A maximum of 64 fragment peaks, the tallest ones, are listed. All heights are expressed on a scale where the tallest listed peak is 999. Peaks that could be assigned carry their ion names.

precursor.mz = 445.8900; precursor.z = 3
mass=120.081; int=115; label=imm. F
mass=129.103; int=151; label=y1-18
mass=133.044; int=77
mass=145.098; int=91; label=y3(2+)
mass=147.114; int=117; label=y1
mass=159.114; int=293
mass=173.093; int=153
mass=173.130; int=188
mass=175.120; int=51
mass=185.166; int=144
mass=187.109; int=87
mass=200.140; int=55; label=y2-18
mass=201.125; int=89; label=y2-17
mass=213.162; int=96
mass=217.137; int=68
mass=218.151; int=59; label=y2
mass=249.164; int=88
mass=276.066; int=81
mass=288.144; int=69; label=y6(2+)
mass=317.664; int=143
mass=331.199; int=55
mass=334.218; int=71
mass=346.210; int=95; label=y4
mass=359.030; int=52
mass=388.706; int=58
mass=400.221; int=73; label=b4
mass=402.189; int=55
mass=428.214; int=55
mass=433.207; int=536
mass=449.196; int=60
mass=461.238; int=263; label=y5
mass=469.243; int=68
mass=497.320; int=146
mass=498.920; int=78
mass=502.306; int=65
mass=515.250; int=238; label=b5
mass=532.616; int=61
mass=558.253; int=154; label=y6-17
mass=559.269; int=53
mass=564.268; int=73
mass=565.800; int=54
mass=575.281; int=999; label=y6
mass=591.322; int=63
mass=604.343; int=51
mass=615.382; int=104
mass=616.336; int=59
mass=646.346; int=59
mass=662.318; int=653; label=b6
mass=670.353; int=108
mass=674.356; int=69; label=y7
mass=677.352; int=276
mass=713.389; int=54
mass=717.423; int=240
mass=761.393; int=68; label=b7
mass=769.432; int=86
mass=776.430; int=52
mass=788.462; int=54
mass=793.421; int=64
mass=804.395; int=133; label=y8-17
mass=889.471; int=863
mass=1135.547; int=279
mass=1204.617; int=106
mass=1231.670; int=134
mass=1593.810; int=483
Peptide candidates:
#1 GKVDDFVNN(+0.98)GAAK: 99%
Modifications: deamidation on N9; Explained intensity: 36%; Bonds covered: 9 of 12; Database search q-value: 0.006; Protein match: 6-phosphogluconate dehydrogenase, decarboxylating (gnd, B2NIW1); Precursor neutral mass: 1334.648 Da; Stretches of unproven order: G1-D4

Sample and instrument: Sample source (organism): Diplonema papillatum. Nitrogen cavitation lysis, sucrose gradient separation of cytosol and mitochondria; urea lysis, reduction, alkylation, trypsin digestion, C18 microtip cleanup; nanoLC C18 2 h gradient, Orbitrap Elite DDA Top15 HCD, label-free. The sample: strain: ATCC 50162; material: cells; medium: ocean salt medium with 1% horse serum and 0.04% yeast extract; time: late exponential phase. Protease for the digest: trypsin. Mass spectrometer: LTQ Orbitrap Elite. These are deconvoluted peaks, so an ion of higher charge, the precursor included, can appear at its 1+ m/z.